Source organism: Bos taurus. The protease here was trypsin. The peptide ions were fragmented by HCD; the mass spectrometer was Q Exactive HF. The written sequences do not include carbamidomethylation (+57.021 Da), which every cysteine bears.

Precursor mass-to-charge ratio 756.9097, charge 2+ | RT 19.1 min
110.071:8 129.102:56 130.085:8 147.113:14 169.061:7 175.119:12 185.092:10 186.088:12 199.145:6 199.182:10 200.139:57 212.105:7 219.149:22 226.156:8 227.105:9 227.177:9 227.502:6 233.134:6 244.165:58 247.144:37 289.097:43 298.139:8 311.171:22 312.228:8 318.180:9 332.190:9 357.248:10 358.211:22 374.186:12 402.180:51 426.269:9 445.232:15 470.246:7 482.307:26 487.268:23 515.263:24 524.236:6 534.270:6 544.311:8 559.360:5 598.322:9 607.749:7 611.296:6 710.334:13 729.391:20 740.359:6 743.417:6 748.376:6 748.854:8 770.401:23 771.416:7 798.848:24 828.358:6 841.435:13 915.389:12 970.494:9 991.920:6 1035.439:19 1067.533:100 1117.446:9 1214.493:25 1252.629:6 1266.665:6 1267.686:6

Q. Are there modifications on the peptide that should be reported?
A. Modifications to report: none.

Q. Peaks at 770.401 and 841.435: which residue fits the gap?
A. A residue mass of 71.037, that of alanine (A), matches the observed gap of 71.034.

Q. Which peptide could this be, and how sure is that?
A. VFAKPEAPEVSPNK (95%)

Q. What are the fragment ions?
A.
1067.533 y10
129.102 y1-H2O
247.144 b2
770.401 y7
219.149 a2
358.211 y3
445.232 y4
147.113 y1
841.435 y8
318.180 b3
598.322 y11++
970.494 y9
544.311 y5
130.085 y1-NH3
298.139 int(PEA)
534.270 y10++
1266.665 y12
524.236 int(PEAPE)
743.417 b7

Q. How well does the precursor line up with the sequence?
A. Using the theoretical m/z of 756.9065, one obtains an error of +4.3 ppm.

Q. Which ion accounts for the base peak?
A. At m/z 1067.533: y10, corresponding to the last 10 residues (PEAPEVSPNK), charge 1+.

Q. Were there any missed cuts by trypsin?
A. Zero missed sites.